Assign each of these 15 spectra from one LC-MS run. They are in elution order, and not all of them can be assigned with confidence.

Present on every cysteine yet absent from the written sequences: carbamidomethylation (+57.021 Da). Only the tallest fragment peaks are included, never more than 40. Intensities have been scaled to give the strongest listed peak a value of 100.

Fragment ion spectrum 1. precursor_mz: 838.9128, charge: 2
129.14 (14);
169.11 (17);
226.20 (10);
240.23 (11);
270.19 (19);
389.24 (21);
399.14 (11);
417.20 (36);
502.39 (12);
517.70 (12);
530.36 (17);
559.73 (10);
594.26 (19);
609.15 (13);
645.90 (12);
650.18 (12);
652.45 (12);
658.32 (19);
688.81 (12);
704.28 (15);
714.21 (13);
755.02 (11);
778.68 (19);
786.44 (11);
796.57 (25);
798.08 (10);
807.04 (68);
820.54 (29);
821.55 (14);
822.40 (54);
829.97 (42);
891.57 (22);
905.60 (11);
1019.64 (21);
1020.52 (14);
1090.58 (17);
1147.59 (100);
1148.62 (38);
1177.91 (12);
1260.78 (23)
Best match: PATM(ox)IGAQASSEQLEK
Estimated confidence: 99%
Fragment annotation:
129.14	y1-H2O
169.11	b2
270.19	b3
389.24	y3
399.14	b4-H2O
417.20	b4
502.39	a5
530.36	b5
658.32	b7
755.02	y14^2+
786.44	b8
820.54	y7
821.55	y7 iso1
829.97	precursor-H2O^2+
891.57	y8
1019.64	y9
1020.52	y9 iso1
1090.58	y10
1147.59	y11
1148.62	y11 iso1
1260.78	y12

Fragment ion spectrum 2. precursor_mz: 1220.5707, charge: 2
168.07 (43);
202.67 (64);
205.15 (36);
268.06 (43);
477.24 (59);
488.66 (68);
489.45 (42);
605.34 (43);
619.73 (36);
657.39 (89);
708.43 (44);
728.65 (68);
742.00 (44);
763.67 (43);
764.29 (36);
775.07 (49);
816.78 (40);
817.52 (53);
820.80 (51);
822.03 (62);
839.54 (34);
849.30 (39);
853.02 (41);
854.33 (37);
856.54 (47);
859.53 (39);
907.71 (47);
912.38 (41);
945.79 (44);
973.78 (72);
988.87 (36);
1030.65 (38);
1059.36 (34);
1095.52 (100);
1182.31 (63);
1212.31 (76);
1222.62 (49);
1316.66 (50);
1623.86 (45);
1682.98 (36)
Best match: YSTEQN(deam)GEDVNSKGICPAALGTK
Estimated confidence: 70%
Close rivals: YSTEQ(deam)NGEDVNSKGICPAALGTK (10%)
The site of the modification is ambiguous.
Fragment annotation (best match):
657.39	y7
708.43	y14^2+
764.29	b7-NH3
817.52	y8
1095.52	y21^2+
1316.66	y13
1623.86	b15

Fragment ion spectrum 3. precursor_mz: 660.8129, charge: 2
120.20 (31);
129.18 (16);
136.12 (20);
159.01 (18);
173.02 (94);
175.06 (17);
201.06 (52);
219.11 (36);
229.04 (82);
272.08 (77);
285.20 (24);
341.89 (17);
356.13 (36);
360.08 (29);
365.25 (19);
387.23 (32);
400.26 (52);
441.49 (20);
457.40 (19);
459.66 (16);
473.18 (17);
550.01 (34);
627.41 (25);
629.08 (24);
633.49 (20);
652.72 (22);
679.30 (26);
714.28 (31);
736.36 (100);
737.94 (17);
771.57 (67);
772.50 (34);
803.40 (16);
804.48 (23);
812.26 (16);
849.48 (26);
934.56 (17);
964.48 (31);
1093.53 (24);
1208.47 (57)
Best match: (carb)-EVDYGSQVQPR
Estimated confidence: 85%
Fragment annotation:
136.12	imm. Y
173.02	b1
175.06	y1
272.08	y2 or b2
387.23	b3
400.26	y3
550.01	b4
627.41	y5
652.72	precursor-NH3^2+
714.28	y6
771.57	y7
772.50	y7 iso1
804.48	b7-H2O
934.56	y8

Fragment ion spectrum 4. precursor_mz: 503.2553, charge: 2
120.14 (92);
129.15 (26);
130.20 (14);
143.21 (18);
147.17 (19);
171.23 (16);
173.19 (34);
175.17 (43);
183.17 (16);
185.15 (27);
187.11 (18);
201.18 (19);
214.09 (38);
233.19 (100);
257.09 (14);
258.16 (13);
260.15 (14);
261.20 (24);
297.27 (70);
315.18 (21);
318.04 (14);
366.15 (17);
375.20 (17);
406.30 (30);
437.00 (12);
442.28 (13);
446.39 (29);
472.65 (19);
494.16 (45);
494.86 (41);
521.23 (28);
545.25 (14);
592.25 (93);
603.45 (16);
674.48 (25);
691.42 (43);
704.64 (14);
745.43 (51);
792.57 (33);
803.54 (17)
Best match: (carb)-GLTVADMQK
Estimated confidence: 80%
Fragment annotation:
129.15	y1-H2O
147.17	y1
214.09	b2
257.09	y2-H2O
261.20	y4^2+
315.18	b3
406.30	y3
494.16	precursor-H2O^2+
521.23	y4
592.25	y5
691.42	y6
792.57	y7

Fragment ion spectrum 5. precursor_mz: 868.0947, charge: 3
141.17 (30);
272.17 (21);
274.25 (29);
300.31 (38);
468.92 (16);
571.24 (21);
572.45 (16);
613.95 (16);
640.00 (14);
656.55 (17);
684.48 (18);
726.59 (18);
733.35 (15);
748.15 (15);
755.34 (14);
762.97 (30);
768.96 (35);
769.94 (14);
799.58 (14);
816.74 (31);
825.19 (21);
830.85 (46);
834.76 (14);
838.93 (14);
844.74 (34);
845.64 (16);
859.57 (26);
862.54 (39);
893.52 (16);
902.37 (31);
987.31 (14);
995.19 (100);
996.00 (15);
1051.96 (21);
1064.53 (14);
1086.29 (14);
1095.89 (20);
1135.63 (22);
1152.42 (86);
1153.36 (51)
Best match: IWNSLSVN(deam)GHSDQVQHDLPAEVR
Estimated confidence: 75%
Close rivals: IWNSLSVNGHSDQ(deam)VQHDLPAEVR (15%)
The site of the modification is ambiguous.
Fragment annotation (best match):
272.17	a2
274.25	y2
300.31	b2
468.92	y8^2+
571.24	y5
656.55	b12^2+
684.48	y6
799.58	y7
830.85	y22^3+
844.74	y15^2+
862.54	precursor-H2O^3+
902.37	y16^2+ or b16^2+
995.19	y18^2+
1051.96	y19^2+
1064.53	y9
1086.29	y20-H2O^2+
1152.42	y21^2+

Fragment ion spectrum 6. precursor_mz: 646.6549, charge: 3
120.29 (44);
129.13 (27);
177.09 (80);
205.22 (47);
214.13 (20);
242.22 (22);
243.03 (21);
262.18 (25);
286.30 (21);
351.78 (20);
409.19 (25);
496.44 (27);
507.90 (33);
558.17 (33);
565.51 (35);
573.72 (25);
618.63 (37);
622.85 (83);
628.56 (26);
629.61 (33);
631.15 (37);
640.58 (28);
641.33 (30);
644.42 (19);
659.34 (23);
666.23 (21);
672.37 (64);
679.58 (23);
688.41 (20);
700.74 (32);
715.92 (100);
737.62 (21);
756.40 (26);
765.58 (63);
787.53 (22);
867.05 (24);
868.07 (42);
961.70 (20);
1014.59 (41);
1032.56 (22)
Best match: GFGFVSVN(deam)DGGKDVFVHR
Estimated confidence: 95%
Fragment annotation:
120.29	imm. F
177.09	a2
205.22	b2
262.18	b3
409.19	b4
507.90	y9^2+
558.17	y4
565.51	y10^2+
622.85	y11^2+
641.33	b13^2+
672.37	y12^2+
715.92	y13^2+
765.58	y14^2+
1014.59	y9

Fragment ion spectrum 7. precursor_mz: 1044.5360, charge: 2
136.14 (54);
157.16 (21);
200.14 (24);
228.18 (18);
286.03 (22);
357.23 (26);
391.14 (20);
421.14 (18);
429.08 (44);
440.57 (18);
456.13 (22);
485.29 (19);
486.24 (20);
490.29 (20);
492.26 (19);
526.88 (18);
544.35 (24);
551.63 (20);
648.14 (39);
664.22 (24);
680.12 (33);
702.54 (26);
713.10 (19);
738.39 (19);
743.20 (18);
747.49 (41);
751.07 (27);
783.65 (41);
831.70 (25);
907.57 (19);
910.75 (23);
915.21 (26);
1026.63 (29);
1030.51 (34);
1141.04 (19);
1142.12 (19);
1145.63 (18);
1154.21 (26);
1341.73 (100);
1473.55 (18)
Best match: YVTGVNLPVDGGLTASN(deam)GQPK
Estimated confidence: 90%
Fragment annotation:
421.14	b4
492.26	a5
544.35	y5
702.54	y7
747.49	b7
1030.51	y11
1145.63	y12
1341.73	y14

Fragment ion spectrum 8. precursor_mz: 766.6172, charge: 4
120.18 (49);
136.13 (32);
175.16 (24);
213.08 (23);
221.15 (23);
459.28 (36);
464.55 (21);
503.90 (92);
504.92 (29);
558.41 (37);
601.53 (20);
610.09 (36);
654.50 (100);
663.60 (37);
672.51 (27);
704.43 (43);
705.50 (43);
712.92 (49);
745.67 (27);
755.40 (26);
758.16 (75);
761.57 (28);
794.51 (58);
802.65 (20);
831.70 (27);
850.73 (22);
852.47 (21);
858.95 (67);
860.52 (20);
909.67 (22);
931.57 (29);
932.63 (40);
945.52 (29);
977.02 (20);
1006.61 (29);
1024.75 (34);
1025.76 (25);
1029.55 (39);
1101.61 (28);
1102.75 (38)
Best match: HRLGTDQAQ(deam)DTTVYEEPDPGFFVNIGR
Estimated confidence: 50%
Close rivals: HRLGTDQ(deam)AQDTTVYEEPDPGFFVNIGR (40%)
The site of the modification is ambiguous.
Fragment annotation (best match):
120.18	imm. F
136.13	imm. Y
175.16	y1
459.28	y4
464.55	b4
503.90	y9^2+
558.41	y5
610.09	y11^2+
663.60	b12^2+
712.92	b13^2+
794.51	b14^2+
852.47	y7
858.95	b15^2+
909.67	y8
1006.61	y9
1029.55	b18^2+

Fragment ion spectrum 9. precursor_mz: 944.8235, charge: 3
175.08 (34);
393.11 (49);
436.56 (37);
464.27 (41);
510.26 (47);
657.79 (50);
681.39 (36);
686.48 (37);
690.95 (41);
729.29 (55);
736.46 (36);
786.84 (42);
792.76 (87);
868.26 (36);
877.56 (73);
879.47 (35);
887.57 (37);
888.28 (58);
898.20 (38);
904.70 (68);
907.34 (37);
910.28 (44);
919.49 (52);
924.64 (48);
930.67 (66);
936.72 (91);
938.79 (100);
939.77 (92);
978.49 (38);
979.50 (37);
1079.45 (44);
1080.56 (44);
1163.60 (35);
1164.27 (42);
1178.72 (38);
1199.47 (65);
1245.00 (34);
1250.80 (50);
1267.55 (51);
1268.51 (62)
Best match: unknown

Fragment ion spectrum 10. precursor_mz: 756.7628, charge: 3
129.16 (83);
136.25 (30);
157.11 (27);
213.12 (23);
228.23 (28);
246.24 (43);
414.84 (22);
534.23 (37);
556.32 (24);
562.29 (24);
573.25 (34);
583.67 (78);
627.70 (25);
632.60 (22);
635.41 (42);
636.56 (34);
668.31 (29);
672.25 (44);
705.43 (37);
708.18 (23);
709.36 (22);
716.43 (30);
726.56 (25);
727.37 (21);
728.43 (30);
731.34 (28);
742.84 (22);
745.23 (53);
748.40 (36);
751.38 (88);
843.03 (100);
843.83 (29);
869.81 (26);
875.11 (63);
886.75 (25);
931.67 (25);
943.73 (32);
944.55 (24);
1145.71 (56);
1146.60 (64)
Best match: (carb)-IVKLNDGVKLPDANITPVYR
Estimated confidence: 20%
Close rivals: IVK(carb)LNDGVKLPDANITPVYR (5%)
The site of the modification is ambiguous.
Fragment annotation (best match):
129.16	a1
136.25	imm. Y
157.11	b1
228.23	a2
534.23	y4
562.29	b10^2+
573.25	y10^2+
635.41	y5
668.31	b12^2+
726.56	b6
731.34	y6-NH3
748.40	y6
886.75	y16^2+
1145.71	y10

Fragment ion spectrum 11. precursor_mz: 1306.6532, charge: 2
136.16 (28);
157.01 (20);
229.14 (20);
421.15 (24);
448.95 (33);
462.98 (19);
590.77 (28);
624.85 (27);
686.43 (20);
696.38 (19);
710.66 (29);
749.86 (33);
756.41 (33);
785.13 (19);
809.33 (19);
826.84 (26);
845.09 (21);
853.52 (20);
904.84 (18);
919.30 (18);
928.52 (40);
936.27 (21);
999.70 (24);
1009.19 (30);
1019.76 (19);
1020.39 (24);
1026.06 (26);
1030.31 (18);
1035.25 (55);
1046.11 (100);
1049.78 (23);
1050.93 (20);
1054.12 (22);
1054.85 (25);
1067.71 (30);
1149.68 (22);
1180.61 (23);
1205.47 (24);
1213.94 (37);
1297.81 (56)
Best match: SVYATPGFLGGKNWNPIAYSPDTR as its M+1 isotope
Estimated confidence: 30%
Fragment annotation:
136.16	imm. Y
157.01	y1-H2O
421.15	b4
809.33	y7
936.27	b9
1019.76	y9

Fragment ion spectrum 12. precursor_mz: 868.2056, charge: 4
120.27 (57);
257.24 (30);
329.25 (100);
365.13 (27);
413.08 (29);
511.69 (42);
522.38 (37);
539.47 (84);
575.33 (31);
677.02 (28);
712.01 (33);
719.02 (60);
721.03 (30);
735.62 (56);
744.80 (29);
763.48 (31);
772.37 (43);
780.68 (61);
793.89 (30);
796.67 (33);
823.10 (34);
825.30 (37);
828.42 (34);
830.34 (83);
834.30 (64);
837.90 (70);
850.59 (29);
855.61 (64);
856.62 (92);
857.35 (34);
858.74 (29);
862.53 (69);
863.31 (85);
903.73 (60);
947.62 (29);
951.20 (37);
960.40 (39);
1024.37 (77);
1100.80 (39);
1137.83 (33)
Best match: FLHSTGQAYKGGPASGVFLQITADPSADLPIPGR as its M+1 isotope
Estimated confidence: 80%
Close rivals: FLHSTGQ(deam)AYKGGPASGVFLQITADPSADLPIPGR (5%)
The extra dalton could be deamidation or an isotope peak.
Fragment annotation (best match):
120.27	imm. F
329.25	y3
539.47	y5
677.02	b20-H2O^3+
712.01	y14^2+
721.03	b21^3+
780.68	b16^2+
830.34	b17^2+
903.73	b18^2+
960.40	b19^2+
1024.37	b20^2+
1137.83	y11

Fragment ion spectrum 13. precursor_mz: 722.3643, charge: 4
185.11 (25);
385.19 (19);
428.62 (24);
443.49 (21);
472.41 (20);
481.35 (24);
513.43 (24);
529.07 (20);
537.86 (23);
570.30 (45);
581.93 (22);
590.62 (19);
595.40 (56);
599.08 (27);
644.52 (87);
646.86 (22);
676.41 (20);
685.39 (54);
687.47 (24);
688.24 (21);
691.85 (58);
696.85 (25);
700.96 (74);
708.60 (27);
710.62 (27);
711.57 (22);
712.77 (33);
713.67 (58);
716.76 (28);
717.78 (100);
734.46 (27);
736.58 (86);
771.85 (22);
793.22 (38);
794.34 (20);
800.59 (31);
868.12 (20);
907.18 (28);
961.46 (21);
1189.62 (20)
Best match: IADRM(ox)EDNLDLIALAETWDN(deam)GKPIR
Estimated confidence: 99%
Fragment annotation:
185.11	b2
385.19	y3
481.35	b8^2+
513.43	y4
529.07	y14^3+ or b9-H2O^2+
537.86	b9^2+
570.30	y5
595.40	b10^2+
644.52	y11^2+
685.39	y6
700.96	y12^2+
708.60	b12^2+
717.78	precursor-H2O^4+
736.58	y13^2+
793.22	y14^2+
800.59	b14^2+ or y7
907.18	y16^2+
961.46	b8
1189.62	b10

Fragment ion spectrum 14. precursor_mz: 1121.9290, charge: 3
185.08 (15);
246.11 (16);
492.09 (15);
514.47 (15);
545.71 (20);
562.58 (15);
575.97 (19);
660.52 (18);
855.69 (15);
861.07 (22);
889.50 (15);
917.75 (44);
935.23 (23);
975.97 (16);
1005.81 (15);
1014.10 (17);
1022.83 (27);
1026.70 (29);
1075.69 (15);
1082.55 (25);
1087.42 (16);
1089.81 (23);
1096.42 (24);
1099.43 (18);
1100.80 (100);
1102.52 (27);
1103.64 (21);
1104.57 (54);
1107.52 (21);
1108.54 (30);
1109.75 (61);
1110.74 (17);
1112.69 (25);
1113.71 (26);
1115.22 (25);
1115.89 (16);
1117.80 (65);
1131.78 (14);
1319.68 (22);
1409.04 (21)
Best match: NGDKLATELDYVPLPDNVVGLIHEEWKGIK as its M+1 isotope
Estimated confidence: 60%
Fragment annotation:
660.52	b12^2+
889.50	y7
917.75	y16^2+
1022.83	y18^2+
1026.70	y8
1112.69	b21^2+
1115.89	precursor-H2O^3+
1319.68	b12
1409.04	y12

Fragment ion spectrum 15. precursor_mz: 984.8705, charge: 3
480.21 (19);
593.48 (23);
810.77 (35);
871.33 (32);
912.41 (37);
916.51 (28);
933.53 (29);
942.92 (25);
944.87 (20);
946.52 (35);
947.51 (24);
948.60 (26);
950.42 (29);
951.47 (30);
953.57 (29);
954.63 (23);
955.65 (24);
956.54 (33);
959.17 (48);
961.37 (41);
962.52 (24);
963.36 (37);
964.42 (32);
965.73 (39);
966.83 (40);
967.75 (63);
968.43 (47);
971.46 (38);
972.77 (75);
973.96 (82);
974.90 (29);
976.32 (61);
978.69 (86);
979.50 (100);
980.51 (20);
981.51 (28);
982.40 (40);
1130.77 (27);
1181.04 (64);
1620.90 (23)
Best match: N(deam)NIHIIDLAQTVPALHAALQAVSDTVAR
Estimated confidence: 35%
Close rivals: NN(deam)IHIIDLAQTVPALHAALQAVSDTVAR (20%); NNIHIIDLAQ(deam)TVPALHAALQAVSDTVAR (10%)
The site of the modification is ambiguous.
Fragment annotation (best match):
480.21	b4
593.48	b5
810.77	y16^2+
912.41	b17^2+
916.51	b8-H2O
946.52	y9
1130.77	y11
1181.04	y23^2+

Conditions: Sample from Methylorubrum extorquens PA1. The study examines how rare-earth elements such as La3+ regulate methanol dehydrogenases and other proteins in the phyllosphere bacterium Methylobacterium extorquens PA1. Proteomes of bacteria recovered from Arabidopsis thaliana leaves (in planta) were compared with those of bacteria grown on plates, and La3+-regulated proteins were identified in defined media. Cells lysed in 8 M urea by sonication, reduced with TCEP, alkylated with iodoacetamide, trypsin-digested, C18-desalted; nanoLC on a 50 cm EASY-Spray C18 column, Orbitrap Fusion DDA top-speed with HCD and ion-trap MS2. The sample: strain: PA1; material: bacterial cells; setting: in planta (Arabidopsis thaliana phyllosphere). Proteins were proteolysed with trypsin. Fragmentation by HCD; spectra measured on Orbitrap Fusion. Fragments were measured at unit resolution, so match them within 0.5 m/z.